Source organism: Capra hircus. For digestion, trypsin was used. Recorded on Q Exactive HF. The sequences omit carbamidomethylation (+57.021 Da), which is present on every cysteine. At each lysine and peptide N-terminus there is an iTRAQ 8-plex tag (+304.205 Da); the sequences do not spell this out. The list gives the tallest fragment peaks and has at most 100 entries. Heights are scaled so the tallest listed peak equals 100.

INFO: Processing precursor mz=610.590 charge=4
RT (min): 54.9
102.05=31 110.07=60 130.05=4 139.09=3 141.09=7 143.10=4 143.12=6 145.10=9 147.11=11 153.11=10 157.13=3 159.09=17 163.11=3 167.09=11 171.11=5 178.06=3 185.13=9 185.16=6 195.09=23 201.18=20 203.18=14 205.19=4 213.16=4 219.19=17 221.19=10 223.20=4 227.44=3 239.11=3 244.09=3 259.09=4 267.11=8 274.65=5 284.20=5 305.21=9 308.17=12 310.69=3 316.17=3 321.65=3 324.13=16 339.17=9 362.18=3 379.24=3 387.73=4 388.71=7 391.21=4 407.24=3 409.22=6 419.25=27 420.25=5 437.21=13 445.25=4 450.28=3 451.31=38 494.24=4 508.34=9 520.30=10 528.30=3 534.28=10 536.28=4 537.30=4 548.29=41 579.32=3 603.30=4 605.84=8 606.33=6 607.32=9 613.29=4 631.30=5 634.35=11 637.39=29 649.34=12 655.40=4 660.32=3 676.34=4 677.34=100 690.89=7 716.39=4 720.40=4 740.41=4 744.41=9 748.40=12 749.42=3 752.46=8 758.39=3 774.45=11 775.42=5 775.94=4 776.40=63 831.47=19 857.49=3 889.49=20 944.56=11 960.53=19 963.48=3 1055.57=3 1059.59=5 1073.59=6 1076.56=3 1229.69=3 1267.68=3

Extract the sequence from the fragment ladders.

Neutral precursor mass: 2438.331 Da, from m/z 610.590 at charge 4+.

Stepping through the y ions from the C-terminus, beginning from water plus a proton (19.018):
y1 451.31: +432.29 = K(+304.21)
y2 637.39: +186.08 = W
y3 774.45: +137.06 = H
y4 831.47: +57.02 = G
y5 944.56: +113.09 = L/I
y6 1073.59: +129.03 = E
y8 1267.68: +194.09 = a gap consistent with G + H, or P + P
Gap from the last y ion to MH+: 1171.66 = a gap (residues unknown)

Stepping through the b ions from the N-terminus, beginning from a proton (1.007):
b1 419.25: +418.24 = N with the terminal +304.21
b2 548.29: +129.04 = E
b3 677.34: +129.05 = E
b4 776.40: +99.06 = V
b5 889.49: +113.09 = L/I
b6 960.53: +71.04 = A
b7 1059.59: +99.06 = V
b9 1229.69: +170.10 = a gap consistent with A + V, or G + L/I

Across the two ladders, b 1059.59 to the complement of y 1267.68: 113.08 = L/I
Across the two ladders, b 1229.69 to the complement of y 1267.68: 57.02 = G
Across the two ladders, b 1229.69 to the complement of y 1073.59: 137.07 = H

Spectrum assigned to NEEVLAVLGHELGHWK (calc. 2438.353 Da). The mass differences alone cannot distinguish L from I.

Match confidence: firm
Peak annotations:
102.05: E immonium
110.07: H immonium
157.13: int LA-CO
159.09: W immonium
167.09: int GH-CO
171.11: int AV
185.13: int LA
185.16: int VL-CO
195.09: int GH
213.16: int VL
239.11: int HE-CO
259.09: int EE
267.11: int HE
284.20: int VLA
308.17: int LGH
310.69: y2-NH3++
324.13: int GHE
387.73: y3++
407.24: int VLGH
419.25: b1
437.21: int LGHE
451.31: y1
520.30: a2
528.30: y6-H2O++
537.30: y6++
548.29: b2
605.84: y7++
606.33: parent-NH3++++
634.35: y8++
637.39: y2
649.34: a3
660.32: b3-NH3
677.34: b3
690.89: y9++
740.41: y10++
748.40: b11++
758.39: b4-H2O
774.45: y3
775.94: y11++
776.40: b4
831.47: y4
889.49: b5
944.56: y5
960.53: b6
1055.57: y6-H2O
1059.59: b7
1073.59: y6
1229.69: b9
1267.68: y8